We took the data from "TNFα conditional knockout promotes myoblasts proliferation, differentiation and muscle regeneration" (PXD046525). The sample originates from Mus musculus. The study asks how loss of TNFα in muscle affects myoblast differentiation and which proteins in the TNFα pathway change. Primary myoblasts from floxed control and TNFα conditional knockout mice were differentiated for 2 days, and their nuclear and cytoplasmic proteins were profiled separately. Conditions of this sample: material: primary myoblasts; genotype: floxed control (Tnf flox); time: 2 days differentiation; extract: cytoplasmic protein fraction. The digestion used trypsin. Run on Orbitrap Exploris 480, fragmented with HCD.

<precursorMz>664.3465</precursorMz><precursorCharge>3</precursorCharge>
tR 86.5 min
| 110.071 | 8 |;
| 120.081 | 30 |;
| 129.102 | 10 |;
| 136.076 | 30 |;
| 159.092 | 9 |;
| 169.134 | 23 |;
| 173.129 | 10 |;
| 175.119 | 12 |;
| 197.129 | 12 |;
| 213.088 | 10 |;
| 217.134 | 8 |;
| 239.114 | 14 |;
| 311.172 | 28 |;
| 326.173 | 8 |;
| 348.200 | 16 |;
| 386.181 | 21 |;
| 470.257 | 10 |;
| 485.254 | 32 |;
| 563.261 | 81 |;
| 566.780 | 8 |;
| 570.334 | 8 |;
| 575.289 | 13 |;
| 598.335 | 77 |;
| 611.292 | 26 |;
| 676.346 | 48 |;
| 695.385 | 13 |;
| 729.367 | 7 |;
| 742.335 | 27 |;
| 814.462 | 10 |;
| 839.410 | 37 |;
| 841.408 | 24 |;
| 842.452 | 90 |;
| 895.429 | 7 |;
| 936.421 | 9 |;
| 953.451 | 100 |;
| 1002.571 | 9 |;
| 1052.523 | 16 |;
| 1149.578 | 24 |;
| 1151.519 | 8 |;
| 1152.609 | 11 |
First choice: THFVLPFPVNYIGECVR - very strong, 99%
PTMs: none
Chemical formula: C94H139N23O23S
Monoisotopic mass: 1990.0135 Da
Precursor error: +2.1 ppm
Share of listed intensity explained: 82%
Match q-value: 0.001
Species: Mus musculus
Residues whose order the peaks leave open: T1-H2, G13-V16
Assigned peaks:
- 175.119: y(1)
- 563.261: y(5)
- 676.346: y(6)
- 839.410: y(7)
- 953.451: y(8)
- 1052.523: y(9)
- 1149.578: y(10)
- 575.289: y(10)²⁺
- 239.114: b(2)
- 386.181: b(3)
- 485.254: b(4)
- 598.335: b(5)
- 695.385: b(6)
- 348.200: b(6)²⁺
- 842.452: b(7)
- 470.257: b(8)²⁺
- 1152.609: b(10)
- 936.421: y(8)-NH3
- 566.780: y(10)-NH3²⁺
- 814.462: a(7)
- 169.134: internal PV-CO
- 197.129: internal PV
- 311.172: internal PVN
- 110.071: imm(H)
- 120.081: imm(F)
- 136.076: imm(Y)